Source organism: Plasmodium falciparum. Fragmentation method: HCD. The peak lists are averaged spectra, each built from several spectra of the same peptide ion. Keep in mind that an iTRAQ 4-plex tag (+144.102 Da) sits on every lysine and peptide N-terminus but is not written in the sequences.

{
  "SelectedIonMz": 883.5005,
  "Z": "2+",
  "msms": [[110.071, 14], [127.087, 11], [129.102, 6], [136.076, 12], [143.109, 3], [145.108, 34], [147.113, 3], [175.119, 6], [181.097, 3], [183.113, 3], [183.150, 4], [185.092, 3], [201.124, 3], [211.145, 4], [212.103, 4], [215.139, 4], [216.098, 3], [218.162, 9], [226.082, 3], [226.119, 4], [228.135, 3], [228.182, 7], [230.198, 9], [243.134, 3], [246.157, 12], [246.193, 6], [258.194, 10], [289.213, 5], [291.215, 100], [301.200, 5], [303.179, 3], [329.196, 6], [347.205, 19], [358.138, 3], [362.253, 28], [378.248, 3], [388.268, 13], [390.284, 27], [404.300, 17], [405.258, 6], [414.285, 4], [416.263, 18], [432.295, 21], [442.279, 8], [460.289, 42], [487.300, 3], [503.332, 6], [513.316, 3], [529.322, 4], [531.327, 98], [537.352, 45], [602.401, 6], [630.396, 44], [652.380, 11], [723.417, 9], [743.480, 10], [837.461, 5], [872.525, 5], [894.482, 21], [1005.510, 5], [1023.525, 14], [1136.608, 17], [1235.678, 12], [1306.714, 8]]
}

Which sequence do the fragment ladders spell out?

With a charge of 2+, the precursor at m/z 883.5005 amounts to 1764.986 Da as a neutral molecule.

y series | from C-terminus | start H2O + H+ (19.018):
y1 291.215: +272.197 = K(+144.10)
y2 390.284: +99.069 = V
y3 537.352: +147.068 = F
y4 652.380: +115.028 = D
y5 723.417: +71.037 = A
y6 837.461: +114.044 = N
y7 894.482: +57.021 = G
y8 1023.525: +129.043 = E
y9 1136.608: +113.083 = L/I
y10 1235.678: +99.070 = V
y11 1306.714: +71.036 = A
What is left from the last y ion to MH+: 459.28 = a gap, not read here

From a start of one proton (1.007), the b ions read from the N-terminal end:
b1 246.157: +245.150 = T with the terminal +144.10
b2 347.205: +101.048 = T
b3 460.289: +113.084 = L/I
b4 531.327: +71.038 = A
b5 630.396: +99.069 = V
b6 743.480: +113.084 = L/I
b7 872.525: +129.045 = E

The spectrum is assigned to TTLAVLEGNADFVK, calculated mass 1764.987 Da. The steps do not tell L from I, so the letters chosen there are not shown by the ladders.

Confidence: 99%
Matched peaks: 145.11 [whole tag]; 215.14 [internal-TL]; 218.16 [a1]; 243.13 [internal-LE]; 246.16 [b1]; 291.22 [y1]; 329.20 [b2-H2O]; 347.21 [b2]; 358.14 [internal-GNAD]; 390.28 [y2]; 432.30 [a3]; 442.28 [b3-H2O]; 460.29 [b3]; 503.33 [a4]; 513.32 [b4-H2O]; 531.33 [b4]; 537.35 [y3]; 602.40 [a5]; 630.40 [b5]; 652.38 [y4]; 723.42 [y5]; 743.48 [b6]; 837.46 [y6]; 872.53 [b7]; 894.48 [y7]; 1005.51 [y8-H2O]; 1023.53 [y8]; 1136.61 [y9]; 1235.68 [y10]; 1306.71 [y11]